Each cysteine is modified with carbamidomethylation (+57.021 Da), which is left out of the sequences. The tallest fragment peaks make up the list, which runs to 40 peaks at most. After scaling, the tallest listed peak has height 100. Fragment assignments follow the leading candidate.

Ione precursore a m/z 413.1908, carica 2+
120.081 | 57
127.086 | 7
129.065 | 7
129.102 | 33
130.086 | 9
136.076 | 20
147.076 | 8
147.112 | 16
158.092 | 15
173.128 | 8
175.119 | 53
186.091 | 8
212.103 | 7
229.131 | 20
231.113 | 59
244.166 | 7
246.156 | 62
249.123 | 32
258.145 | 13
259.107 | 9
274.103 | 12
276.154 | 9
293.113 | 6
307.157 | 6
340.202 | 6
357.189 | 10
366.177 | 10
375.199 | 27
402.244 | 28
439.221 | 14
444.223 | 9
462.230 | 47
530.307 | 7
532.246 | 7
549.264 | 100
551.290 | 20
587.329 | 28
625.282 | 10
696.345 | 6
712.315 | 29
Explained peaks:
mz,ion
549.264,y5
246.156,y2
120.081,immonium F
175.119,y1
462.230,y4
249.123,a2
375.199,y3
229.131,y2-NH3
158.092,y1-NH3
357.189,y3-H2O
259.107,b2-H2O
444.223,y4-H2O
Putative peptide: EFSSEAR (high)
PTMs: none
Share of listed intensity explained: 52%
Order not shown by the fragments: E1-F2
Probably co-isolated: LSGEYEK (2+, m/z 413.20): y1 147.112, b3 258.145, y2 276.154, y3 439.221, y5 625.282, y6 712.315

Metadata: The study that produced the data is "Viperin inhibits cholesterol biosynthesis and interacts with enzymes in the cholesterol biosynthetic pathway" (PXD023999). Sample from Homo sapiens. Sample details: strain: HEK293T; material: cells; genotype: 3x-FLAG empty vector; treatment: anti-FLAG pull-down; extract: anti-FLAG immunoprecipitation. Proteolysis: trypsin. The instrument in this experiment was Orbitrap Fusion; ions were fragmented by HCD.